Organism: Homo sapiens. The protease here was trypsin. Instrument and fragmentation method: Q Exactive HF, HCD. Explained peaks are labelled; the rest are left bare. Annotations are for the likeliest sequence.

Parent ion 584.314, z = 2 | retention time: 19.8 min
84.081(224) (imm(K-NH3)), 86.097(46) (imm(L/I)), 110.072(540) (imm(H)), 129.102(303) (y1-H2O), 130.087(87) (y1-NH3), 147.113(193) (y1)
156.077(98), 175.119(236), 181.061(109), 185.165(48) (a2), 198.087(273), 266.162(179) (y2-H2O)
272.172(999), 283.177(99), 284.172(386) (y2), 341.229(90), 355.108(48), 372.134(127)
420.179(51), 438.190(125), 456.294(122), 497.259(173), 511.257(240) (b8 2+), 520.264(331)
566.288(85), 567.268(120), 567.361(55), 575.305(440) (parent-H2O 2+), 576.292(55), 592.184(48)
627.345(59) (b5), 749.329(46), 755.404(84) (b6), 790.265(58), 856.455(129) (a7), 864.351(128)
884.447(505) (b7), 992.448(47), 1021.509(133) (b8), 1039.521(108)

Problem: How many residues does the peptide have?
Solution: Residues: 9.

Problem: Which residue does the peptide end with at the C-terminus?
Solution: Lysine, symbol K.

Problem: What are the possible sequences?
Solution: VLREEQEHK
Estimated confidence: 99%

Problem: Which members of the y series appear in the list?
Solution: y1 and y2.